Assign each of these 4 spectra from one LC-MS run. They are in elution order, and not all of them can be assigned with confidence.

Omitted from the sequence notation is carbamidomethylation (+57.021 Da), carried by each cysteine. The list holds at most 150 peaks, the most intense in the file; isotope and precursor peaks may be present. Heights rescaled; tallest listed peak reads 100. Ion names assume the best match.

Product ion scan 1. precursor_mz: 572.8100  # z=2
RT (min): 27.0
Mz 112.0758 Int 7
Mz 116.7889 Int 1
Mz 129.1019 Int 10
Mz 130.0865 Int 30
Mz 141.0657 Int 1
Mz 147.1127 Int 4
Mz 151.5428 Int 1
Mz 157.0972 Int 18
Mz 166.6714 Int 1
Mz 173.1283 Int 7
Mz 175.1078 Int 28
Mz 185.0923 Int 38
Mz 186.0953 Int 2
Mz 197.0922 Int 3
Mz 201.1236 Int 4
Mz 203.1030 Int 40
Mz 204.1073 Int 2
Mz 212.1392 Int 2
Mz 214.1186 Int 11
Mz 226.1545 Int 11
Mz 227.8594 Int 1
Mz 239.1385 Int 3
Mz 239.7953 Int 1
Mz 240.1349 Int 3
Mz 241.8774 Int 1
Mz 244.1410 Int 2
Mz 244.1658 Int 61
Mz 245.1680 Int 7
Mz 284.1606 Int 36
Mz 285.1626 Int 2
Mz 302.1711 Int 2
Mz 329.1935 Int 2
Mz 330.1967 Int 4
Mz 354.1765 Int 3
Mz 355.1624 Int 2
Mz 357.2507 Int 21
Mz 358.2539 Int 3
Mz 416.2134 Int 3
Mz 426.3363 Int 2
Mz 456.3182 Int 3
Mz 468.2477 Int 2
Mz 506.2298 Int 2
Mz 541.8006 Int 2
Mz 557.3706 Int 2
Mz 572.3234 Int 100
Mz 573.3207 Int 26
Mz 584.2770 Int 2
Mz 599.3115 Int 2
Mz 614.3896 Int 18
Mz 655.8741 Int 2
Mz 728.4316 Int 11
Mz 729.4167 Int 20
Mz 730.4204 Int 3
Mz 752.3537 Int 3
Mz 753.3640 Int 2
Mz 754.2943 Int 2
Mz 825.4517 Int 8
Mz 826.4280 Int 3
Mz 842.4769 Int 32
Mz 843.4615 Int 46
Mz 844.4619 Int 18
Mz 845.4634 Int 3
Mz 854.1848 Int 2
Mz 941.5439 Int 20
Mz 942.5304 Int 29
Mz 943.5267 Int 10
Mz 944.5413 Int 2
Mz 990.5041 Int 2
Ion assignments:
| m/z | ion |
|---|---|
| 147.1127 | y1 |
| 244.1658 | y2 |
| 357.2507 | y3 |
| 456.3182 | y4 |
| 557.3706 | y5 |
| 614.3896 | y6 |
| 729.4167 | y7 |
| 843.4615 | y8 |
| 942.5304 | y9 |
| 203.1030 | b2 |
| 302.1711 | b3 |
| 416.2134 | b4 |
| 129.1019 | y1-H2O |
| 130.0865 | y1-NH3 |
| 226.1545 | y2-H2O |
| 825.4517 | y8-H2O |
| 826.4280 | y8-NH3 |
| 185.0923 | b2-H2O |
| 284.1606 | b3-H2O |
| 175.1078 | a2 |
| 173.1283 | int TV-CO |
| 201.1236 | int TV |
| 214.1186 | int VN |
| 186.0953 | b2-H2O 13C |
| 204.1073 | b2 13C |
| 245.1680 | y2 13C |
| 285.1626 | b3-H2O 13C |
| 358.2539 | y3 13C |
| 730.4204 | y7 13C |
| 844.4619 | y8 13C |
| 845.4634 | y8 13C2 |
| 943.5267 | y9 13C |
Proposed peptide: TTVNN[+0.9840]GTVLPK
Conf.: strong
Elemental formula: C49H85N13O18 | Calculated monoisotopic mass: 1143.6136 Da | Precursor error: -7.1 ppm | Explained intensity: 64%

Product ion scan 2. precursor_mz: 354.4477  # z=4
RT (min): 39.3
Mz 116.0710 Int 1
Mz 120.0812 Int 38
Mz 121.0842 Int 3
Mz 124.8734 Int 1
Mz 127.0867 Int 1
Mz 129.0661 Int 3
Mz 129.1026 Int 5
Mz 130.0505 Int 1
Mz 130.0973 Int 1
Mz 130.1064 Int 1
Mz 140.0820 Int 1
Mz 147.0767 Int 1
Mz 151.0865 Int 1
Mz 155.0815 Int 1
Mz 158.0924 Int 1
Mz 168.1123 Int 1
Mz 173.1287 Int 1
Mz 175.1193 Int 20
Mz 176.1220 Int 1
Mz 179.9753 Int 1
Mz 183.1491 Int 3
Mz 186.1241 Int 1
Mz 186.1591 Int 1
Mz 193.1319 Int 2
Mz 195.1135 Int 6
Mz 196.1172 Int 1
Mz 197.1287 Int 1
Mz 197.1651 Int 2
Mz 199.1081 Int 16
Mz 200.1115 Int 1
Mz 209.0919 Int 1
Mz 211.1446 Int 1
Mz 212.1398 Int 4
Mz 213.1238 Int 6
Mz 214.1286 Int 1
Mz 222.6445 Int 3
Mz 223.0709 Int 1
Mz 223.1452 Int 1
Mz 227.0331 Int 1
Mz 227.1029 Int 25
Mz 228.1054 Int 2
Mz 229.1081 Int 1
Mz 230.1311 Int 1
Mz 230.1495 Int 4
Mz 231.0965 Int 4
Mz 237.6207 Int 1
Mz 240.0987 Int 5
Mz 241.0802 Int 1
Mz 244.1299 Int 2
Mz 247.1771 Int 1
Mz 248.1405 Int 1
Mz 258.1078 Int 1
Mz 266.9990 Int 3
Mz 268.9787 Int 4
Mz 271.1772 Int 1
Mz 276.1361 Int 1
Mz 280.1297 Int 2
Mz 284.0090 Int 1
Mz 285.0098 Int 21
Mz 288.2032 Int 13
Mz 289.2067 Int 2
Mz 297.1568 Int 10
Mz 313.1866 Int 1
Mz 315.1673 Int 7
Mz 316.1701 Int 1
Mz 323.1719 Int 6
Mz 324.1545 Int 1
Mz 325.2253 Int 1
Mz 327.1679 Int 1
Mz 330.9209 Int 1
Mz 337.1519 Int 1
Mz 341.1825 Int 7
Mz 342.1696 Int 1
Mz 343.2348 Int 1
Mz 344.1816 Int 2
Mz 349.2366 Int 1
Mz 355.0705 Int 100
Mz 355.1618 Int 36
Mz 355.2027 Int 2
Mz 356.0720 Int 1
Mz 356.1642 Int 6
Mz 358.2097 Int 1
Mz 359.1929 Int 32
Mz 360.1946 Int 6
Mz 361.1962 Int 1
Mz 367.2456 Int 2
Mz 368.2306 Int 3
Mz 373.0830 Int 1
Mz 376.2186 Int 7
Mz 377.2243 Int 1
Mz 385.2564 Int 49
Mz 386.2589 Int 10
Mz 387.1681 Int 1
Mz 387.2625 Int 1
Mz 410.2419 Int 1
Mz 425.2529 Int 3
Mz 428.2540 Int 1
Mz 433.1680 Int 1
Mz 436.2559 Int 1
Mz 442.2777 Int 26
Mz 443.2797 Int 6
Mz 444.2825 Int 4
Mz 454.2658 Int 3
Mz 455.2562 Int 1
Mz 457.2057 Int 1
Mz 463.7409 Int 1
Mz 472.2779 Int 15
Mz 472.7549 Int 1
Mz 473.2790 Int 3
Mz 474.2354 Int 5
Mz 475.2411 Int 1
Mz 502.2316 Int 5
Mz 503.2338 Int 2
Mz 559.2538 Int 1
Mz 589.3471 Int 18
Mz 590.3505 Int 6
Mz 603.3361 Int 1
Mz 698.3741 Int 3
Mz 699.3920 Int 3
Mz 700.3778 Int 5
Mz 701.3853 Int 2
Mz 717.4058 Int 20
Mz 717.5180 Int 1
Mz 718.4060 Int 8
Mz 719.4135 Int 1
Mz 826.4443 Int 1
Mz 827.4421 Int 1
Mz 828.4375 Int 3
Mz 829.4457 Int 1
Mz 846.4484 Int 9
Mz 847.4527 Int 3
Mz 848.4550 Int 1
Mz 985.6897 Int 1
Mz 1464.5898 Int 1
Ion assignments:
| m/z | ion |
|---|---|
| 175.1193 | y1 |
| 288.2032 | y2 |
| 385.2564 | y3 |
| 193.1319 | y3++ |
| 442.2777 | y4 |
| 589.3471 | y5 |
| 717.4058 | y6 |
| 846.4484 | y7 |
| 230.1495 | b2 |
| 359.1929 | b3 |
| 472.2779 | b4 |
| 698.3741 | b6 |
| 158.0924 | y1-NH3 |
| 271.1772 | y2-NH3 |
| 367.2456 | y3-H2O |
| 368.2306 | y3-NH3 |
| 425.2529 | y4-NH3 |
| 700.3778 | y6-NH3 |
| 828.4375 | y7-H2O |
| 463.7409 | y8-NH3++ |
| 212.1398 | b2-H2O |
| 213.1238 | b2-NH3 |
| 341.1825 | b3-H2O |
| 342.1696 | b3-NH3 |
| 454.2658 | b4-H2O |
| 444.2825 | a4 |
| 127.0867 | int GP-CO |
| 155.0815 | int GP |
| 183.1491 | int IP-CO |
| 199.1081 | int PE-CO |
| 209.0919 | int PE-H2O |
| 211.1446 | int IP |
| 227.1029 | int PE |
| 231.0965 | int TE |
| 240.0987 | int EQ-H2O |
| 248.1405 | int QF-CO |
| 258.1078 | int EQ |
| 276.1361 | int QF |
| 337.1519 | int PEQ-H2O |
| 344.1816 | int TEI |
| 355.1618 | int PEQ |
| 502.2316 | int PEQF |
| 559.2538 | int PEQFG |
| 120.0812 | imm(F) |
| 121.0842 | imm(F) 13C |
| 176.1220 | y1 13C |
| 200.1115 | int PE-CO 13C |
| 214.1286 | b2-NH3 13C |
| 228.1054 | int PE 13C |
| 229.1081 | int PE 13C2 |
| 289.2067 | y2 13C |
| 356.1642 | int PEQ 13C |
| 360.1946 | b3 13C |
| 361.1962 | b3 13C2 |
| 386.2589 | y3 13C |
| 387.2625 | y3 13C2 |
| 443.2797 | y4 13C |
| 473.2790 | b4 13C |
| 503.2338 | int PEQF 13C |
| 590.3505 | y5 13C |
| 701.3853 | y6-NH3 13C |
| 718.4060 | y6 13C |
| 719.4135 | y6 13C2 |
| 829.4457 | y7-H2O 13C |
| 847.4527 | y7 13C |
| 848.4550 | y7 13C2 |
Proposed peptide: KTEIPEQFGPIR
Conf.: very strong
Elemental formula: C64H103N17O19 | Calculated monoisotopic mass: 1413.7616 Da | Precursor error: +0.1 ppm | Explained intensity: 67%

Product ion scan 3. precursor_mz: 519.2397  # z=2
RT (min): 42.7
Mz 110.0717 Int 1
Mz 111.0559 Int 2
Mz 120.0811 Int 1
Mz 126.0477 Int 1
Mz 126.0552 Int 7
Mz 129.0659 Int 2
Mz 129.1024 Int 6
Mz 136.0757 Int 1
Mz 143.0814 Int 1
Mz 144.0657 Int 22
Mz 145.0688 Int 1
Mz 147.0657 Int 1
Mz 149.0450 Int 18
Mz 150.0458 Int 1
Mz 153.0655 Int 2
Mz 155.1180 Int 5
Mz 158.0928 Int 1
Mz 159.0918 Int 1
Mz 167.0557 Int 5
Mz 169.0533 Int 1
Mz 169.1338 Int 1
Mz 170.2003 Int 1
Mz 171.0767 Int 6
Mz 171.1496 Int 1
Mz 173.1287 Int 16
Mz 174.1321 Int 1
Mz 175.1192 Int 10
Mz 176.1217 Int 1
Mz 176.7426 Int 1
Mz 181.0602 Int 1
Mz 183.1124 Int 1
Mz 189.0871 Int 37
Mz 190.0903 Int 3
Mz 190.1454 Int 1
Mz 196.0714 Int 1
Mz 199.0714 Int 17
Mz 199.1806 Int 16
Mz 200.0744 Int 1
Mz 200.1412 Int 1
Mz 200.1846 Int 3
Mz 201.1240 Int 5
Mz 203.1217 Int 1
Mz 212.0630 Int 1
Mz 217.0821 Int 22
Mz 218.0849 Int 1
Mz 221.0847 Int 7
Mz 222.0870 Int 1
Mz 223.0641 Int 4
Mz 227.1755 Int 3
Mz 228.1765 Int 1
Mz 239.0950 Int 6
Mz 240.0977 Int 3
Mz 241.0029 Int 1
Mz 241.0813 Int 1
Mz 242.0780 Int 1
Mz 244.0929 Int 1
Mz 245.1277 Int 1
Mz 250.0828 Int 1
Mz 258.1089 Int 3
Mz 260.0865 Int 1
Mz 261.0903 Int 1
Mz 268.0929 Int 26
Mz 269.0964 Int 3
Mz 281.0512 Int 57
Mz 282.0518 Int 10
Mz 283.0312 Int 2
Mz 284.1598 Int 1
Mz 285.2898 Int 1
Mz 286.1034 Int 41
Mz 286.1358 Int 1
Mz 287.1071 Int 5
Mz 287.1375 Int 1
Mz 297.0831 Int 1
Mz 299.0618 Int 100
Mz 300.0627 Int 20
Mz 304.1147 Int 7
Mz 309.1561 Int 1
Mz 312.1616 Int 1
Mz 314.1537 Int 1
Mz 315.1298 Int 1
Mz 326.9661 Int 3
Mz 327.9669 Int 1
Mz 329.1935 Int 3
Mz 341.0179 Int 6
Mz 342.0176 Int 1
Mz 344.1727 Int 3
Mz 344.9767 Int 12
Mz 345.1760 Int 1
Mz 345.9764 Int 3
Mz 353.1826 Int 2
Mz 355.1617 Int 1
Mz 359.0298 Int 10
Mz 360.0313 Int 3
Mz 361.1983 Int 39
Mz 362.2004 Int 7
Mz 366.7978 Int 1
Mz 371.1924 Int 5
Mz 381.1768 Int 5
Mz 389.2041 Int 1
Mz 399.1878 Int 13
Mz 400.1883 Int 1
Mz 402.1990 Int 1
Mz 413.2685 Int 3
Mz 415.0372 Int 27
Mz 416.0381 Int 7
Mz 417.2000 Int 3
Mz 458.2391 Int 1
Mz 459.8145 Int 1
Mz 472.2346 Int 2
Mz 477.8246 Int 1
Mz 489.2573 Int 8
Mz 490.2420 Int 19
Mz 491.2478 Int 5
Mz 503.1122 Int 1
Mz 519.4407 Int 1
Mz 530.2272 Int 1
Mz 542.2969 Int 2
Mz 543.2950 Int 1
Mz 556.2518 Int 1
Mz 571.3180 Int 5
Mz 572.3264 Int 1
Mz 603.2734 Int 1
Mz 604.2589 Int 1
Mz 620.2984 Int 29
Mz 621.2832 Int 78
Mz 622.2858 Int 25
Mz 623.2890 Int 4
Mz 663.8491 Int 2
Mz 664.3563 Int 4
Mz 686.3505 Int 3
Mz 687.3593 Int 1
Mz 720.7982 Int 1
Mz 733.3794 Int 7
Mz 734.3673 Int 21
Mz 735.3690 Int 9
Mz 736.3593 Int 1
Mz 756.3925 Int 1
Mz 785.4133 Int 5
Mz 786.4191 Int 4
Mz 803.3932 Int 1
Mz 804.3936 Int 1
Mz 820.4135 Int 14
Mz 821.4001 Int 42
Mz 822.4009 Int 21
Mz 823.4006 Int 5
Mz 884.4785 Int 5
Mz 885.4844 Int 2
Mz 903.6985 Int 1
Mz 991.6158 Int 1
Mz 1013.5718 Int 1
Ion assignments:
| m/z | ion |
|---|---|
| 175.1192 | y1 |
| 361.1983 | y2 |
| 490.2420 | y3 |
| 621.2832 | y4 |
| 734.3673 | y5 |
| 821.4001 | y6 |
| 217.0821 | b2 |
| 304.1147 | b3 |
| 417.2000 | b4 |
| 158.0928 | y1-NH3 |
| 344.1727 | y2-NH3 |
| 472.2346 | y3-H2O |
| 603.2734 | y4-H2O |
| 604.2589 | y4-NH3 |
| 803.3932 | y6-H2O |
| 402.1990 | y6-H2O++ |
| 199.0714 | b2-H2O |
| 286.1034 | b3-H2O |
| 399.1878 | b4-H2O |
| 530.2272 | b5-H2O |
| 189.0871 | a2 |
| 389.2041 | a4 |
| 173.1287 | int SI-CO |
| 183.1124 | int SI-H2O |
| 201.1240 | int SI |
| 261.0903 | int MQ[+0.9840] |
| 159.0918 | imm(W) |
| 174.1321 | int SI-CO 13C |
| 176.1217 | y1 13C |
| 190.0903 | a2 13C |
| 200.0744 | b2-H2O 13C |
| 218.0849 | b2 13C |
| 287.1071 | b3-H2O 13C |
| 345.1760 | y2-NH3 13C |
| 362.2004 | y2 13C |
| 400.1883 | b4-H2O 13C |
| 491.2478 | y3 13C |
| 622.2858 | y4 13C |
| 623.2890 | y4 13C2 |
| 735.3690 | y5 13C |
| 804.3936 | y6-H2O 13C |
| 822.4009 | y6 13C |
| 823.4006 | y6 13C2 |
Proposed peptide: DTSIMQ[+0.9840]WR
Conf.: very strong
Elemental formula: C44H68N12O15S | Calculated monoisotopic mass: 1036.4648 Da | Precursor error: +0.1 ppm | Explained intensity: 46%

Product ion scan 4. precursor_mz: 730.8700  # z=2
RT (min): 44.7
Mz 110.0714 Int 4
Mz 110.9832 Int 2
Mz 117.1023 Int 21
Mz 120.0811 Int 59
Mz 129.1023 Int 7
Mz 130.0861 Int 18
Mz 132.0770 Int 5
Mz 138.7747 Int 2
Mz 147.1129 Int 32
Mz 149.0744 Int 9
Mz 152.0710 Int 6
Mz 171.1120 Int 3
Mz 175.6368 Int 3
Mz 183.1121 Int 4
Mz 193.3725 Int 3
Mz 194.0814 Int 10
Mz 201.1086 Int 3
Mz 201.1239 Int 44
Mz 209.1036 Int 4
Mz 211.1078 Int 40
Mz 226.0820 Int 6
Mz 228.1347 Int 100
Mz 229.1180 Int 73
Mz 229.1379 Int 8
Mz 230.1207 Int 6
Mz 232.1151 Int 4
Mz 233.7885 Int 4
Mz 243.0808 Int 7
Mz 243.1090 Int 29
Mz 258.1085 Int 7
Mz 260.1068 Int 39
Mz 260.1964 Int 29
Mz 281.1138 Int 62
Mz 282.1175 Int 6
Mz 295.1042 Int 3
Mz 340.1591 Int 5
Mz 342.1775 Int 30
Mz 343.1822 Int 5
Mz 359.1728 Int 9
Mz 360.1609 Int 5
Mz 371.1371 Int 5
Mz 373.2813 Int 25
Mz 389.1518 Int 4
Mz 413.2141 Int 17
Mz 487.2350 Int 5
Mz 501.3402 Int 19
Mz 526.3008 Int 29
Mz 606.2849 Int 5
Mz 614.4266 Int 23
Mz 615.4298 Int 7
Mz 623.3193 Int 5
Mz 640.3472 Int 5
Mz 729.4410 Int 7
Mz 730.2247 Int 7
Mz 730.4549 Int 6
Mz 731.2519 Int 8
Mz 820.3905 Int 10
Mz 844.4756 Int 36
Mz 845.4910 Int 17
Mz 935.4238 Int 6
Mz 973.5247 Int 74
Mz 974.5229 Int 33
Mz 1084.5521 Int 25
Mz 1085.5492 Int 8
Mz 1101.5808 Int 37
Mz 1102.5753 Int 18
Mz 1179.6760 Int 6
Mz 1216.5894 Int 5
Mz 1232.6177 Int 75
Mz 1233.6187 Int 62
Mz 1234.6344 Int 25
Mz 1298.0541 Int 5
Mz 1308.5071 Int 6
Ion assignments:
| m/z | ion |
|---|---|
| 147.1129 | y1 |
| 260.1964 | y2 |
| 373.2813 | y3 |
| 501.3402 | y4 |
| 614.4266 | y5 |
| 844.4756 | y7 |
| 973.5247 | y8 |
| 1101.5808 | y9 |
| 1232.6177 | y10 |
| 228.1347 | b2 |
| 359.1728 | b3 |
| 487.2350 | b4 |
| 129.1023 | y1-H2O |
| 130.0861 | y1-NH3 |
| 1084.5521 | y9-NH3 |
| 211.1078 | b2-NH3 |
| 201.1239 | int DI-CO |
| 229.1180 | int DI |
| 258.1085 | int QE |
| 260.1068 | int QM |
| 371.1371 | int MQE-H2O |
| 389.1518 | int MQE |
| 229.1379 | b2 13C |
| 230.1207 | int DI 13C |
| 615.4298 | y5 13C |
| 974.5229 | y8 13C |
| 1085.5492 | y9-NH3 13C |
| 1102.5753 | y9 13C |
| 1233.6187 | y10 13C |
Proposed peptide: VQMQEDDIQLLK as its M+1 isotope
Conf.: moderate
Could also be: VQ[+0.9840]MQEDDIQLLK (very weak)
The 1 Da shift has two readings: isotope or deamidation.

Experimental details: The material is from Homo sapiens. Protein digestion was performed with trypsin. Ions fragmented via HCD.